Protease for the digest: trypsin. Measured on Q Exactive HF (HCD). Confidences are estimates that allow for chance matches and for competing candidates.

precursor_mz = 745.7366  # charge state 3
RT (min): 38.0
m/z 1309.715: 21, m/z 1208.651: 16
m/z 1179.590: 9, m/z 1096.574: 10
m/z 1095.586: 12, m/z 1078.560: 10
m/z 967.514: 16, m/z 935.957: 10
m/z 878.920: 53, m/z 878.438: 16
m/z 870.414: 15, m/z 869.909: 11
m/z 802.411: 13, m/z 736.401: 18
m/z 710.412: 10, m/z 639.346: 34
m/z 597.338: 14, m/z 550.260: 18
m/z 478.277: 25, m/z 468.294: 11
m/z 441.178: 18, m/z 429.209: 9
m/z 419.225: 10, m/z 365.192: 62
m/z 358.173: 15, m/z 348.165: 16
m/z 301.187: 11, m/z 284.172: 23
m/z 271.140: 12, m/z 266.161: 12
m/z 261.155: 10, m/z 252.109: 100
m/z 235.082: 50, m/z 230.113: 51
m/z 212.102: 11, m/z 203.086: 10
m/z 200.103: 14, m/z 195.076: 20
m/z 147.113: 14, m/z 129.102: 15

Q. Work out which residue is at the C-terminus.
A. K (lysine).

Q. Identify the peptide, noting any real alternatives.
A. TQQAAQANITLQEQIEAIHK
Assignment confidence: 0.90

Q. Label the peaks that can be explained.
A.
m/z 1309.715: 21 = y11, m/z 1208.651: 16 = y10
m/z 1179.590: 9 = unassigned, m/z 1096.574: 10 = unassigned
m/z 1095.586: 12 = y9, m/z 1078.560: 10 = y9-NH3
m/z 967.514: 16 = y8, m/z 935.957: 10 = unassigned
m/z 878.920: 53 = unassigned, m/z 878.438: 16 = unassigned
m/z 870.414: 15 = unassigned, m/z 869.909: 11 = unassigned
m/z 802.411: 13 = unassigned, m/z 736.401: 18 = unassigned
m/z 710.412: 10 = y6, m/z 639.346: 34 = unassigned
m/z 597.338: 14 = y5, m/z 550.260: 18 = unassigned
m/z 478.277: 25 = unassigned, m/z 468.294: 11 = y4
m/z 441.178: 18 = unassigned, m/z 429.209: 9 = b4
m/z 419.225: 10 = unassigned, m/z 365.192: 62 = unassigned
m/z 358.173: 15 = b3, m/z 348.165: 16 = unassigned
m/z 301.187: 11 = unassigned, m/z 284.172: 23 = y2
m/z 271.140: 12 = int(QAA), m/z 266.161: 12 = y2-H2O
m/z 261.155: 10 = unassigned, m/z 252.109: 100 = unassigned
m/z 235.082: 50 = unassigned, m/z 230.113: 51 = b2
m/z 212.102: 11 = b2-H2O, m/z 203.086: 10 = unassigned
m/z 200.103: 14 = unassigned, m/z 195.076: 20 = unassigned
m/z 147.113: 14 = y1, m/z 129.102: 15 = y1-H2O

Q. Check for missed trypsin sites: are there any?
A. No site was missed.

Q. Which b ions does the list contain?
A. b2, b3 and b4.

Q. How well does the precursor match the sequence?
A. Calculated m/z: 745.7291; error: +10.0 ppm.